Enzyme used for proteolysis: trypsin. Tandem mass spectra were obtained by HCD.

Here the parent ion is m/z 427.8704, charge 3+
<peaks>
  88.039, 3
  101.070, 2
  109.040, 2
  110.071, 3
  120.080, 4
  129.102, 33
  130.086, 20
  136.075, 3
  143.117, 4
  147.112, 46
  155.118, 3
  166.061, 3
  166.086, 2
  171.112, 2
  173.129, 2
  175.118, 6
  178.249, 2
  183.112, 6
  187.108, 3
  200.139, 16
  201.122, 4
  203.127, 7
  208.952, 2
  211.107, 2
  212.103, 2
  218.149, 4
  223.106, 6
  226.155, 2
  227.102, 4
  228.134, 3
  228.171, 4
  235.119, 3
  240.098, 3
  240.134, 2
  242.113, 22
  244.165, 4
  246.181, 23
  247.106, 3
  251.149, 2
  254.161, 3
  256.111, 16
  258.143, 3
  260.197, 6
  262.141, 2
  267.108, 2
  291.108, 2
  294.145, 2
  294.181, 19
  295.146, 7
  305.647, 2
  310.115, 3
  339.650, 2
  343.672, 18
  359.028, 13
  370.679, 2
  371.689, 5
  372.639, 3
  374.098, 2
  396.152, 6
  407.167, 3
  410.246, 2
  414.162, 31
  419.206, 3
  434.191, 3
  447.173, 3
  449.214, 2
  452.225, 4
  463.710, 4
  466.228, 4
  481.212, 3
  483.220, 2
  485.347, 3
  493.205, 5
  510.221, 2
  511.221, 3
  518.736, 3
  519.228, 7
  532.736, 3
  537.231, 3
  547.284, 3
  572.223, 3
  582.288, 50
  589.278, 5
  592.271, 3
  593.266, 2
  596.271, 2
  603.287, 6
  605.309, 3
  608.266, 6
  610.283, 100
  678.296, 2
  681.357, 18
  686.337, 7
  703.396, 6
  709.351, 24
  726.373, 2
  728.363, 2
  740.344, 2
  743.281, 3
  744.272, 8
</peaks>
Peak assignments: y1 +K (147.112), y2 +F (294.181), y4 +GD (466.228), y5 +H (603.287), y6 +H (740.344), y6^2+ (370.679), y8^2+ +GE (463.710), b2 +NL (228.134), y1-H2O (129.102), y1-NH3 (130.086), y9-H2O^2+ (518.736), y9-NH3^2+ (519.228), b2-NH3 (211.107), a2 (200.139), Imm-D (88.039), Imm-Q (101.070), Imm-H (110.071), Imm-F (120.080)
Call: NLQGEHHGDFK (almost certain)
Formula: C55H80N18O18 | Theoretical neutral mass: 1280.5898 Da | Precursor error: -0.3 ppm | Matched intensity: 24% | Bonds covered: 7 of 10 | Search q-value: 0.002